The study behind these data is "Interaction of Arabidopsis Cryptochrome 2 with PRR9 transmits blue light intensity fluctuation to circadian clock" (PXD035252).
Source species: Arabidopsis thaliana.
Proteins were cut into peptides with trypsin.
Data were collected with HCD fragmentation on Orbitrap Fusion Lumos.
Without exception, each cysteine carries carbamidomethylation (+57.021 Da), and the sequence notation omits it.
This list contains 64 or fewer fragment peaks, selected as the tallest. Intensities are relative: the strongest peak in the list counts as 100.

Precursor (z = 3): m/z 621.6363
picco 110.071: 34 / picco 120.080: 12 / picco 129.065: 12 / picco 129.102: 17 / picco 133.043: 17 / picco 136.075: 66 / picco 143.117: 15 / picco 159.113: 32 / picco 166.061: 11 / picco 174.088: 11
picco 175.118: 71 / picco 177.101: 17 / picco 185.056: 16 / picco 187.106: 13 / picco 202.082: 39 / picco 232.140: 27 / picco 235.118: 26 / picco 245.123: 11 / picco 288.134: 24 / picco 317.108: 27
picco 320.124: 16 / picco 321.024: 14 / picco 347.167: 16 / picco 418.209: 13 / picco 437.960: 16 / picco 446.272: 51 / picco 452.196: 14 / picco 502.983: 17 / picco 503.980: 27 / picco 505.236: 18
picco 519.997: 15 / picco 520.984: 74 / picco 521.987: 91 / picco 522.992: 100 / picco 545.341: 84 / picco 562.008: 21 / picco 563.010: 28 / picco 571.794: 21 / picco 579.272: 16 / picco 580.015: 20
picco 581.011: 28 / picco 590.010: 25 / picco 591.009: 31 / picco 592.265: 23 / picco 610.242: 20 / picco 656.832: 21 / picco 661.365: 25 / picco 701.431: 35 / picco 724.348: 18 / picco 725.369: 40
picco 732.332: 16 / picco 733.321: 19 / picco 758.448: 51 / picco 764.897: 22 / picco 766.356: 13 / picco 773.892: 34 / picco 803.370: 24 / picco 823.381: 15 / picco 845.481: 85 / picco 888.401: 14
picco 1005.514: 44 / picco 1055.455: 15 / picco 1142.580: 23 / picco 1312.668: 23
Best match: SNDPHGLHCSGGVVLASR 99%
PTMs: only the fixed ones | Calculated monoisotopic mass: 1861.8853 Da | Precursor mass error: +0.9 ppm | Share of listed intensity explained: 44% | Bonds covered: 13 of 17 | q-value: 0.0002 | Order not shown by the fragments: S1-N2, G6-L7, L15-S17
Fragment matches: y1 at 175.118 | y4 at 446.272 | y5 at 545.341 | y7 at 701.431 | y8 at 758.448 | y9 at 845.481 | y10 at 1005.514 | y11 at 1142.580 | y11^2 at 571.794 | y13 at 1312.668 | y13^2 at 656.832 | y14^2 at 725.369 | y15^2 at 773.892 | b2 at 202.082 | b3 at 317.108 | b12^2 at 610.242 | y2-17 at 245.123 | y15-18^2 at 764.897 | b2-17 at 185.056 | a2 at 174.088 | int PH at 235.118 | imm H at 110.071 | imm C(cam) at 133.043